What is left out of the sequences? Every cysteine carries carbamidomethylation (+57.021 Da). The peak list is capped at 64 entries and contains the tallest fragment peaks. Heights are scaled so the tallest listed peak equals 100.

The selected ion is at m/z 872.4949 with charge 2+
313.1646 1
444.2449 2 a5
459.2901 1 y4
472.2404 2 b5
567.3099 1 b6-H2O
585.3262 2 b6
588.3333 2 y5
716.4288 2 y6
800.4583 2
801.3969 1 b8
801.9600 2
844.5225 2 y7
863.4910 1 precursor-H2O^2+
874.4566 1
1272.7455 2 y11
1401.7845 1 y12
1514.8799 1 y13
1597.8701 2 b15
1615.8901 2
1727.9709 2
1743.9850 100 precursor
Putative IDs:
1) AASLELSEVKKELQAK [99%]
Elemental formula: C76H134N20O26; Monoisotopic mass: 1742.9778 Da; Mass error: -1.5 ppm; Bonds covered: 10 of 15; From protein: Golgin subfamily A member 3 (GOLGA3, Q08378); Order not shown by the fragments: A1-S3, S7-E8, L13-A15

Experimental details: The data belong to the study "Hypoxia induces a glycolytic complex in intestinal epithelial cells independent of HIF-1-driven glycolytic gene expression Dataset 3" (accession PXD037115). Taxonomy: Homo sapiens. Conditions of this sample: strain: Caco-2; material: cells. Proteolysis: trypsin. Instrument for these spectra: Q Exactive. Fragment peaks have been charge-reduced to 1+ wherever their charge could be determined.